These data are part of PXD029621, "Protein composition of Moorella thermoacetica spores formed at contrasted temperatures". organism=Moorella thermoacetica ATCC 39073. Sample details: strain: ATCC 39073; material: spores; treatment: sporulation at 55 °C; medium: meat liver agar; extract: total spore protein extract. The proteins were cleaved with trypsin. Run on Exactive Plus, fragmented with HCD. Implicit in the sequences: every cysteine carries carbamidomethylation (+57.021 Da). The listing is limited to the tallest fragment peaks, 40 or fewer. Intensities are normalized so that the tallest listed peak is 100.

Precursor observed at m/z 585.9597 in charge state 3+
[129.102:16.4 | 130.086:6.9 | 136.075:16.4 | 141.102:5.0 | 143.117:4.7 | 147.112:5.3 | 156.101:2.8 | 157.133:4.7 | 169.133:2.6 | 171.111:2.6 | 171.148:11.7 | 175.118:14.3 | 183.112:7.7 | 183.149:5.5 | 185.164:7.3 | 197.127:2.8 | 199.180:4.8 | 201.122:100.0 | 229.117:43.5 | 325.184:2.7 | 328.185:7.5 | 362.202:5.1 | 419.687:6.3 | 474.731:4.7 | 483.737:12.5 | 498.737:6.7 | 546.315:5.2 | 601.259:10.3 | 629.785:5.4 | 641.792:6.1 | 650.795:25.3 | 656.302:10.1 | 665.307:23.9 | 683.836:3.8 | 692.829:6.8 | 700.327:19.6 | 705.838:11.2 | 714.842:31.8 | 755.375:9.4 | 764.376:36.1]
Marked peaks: 201.122 (a2), 229.117 (b2), 764.376 (y14²⁺), 714.842 (y13²⁺), 665.307 (y12²⁺), 136.075 (immonium Y), 129.102 (y1-H2O), 705.838 (y13-H2O²⁺), 656.302 (y12-H2O²⁺), 755.375 (y14-H2O²⁺), 328.185 (b3), 130.086 (y1-NH3), 629.785 (y11²⁺), 147.112 (y1), 362.202 (y4), 143.117 (int VA-CO), 197.127 (int PV), 169.133 (int PV-CO), 171.111 (int VA)
Match: DLVVAYEPVWAIGTGK and a calcium ion in place of two protons (+37.947 Da), position not fixed by the fragments (confidence 0.40)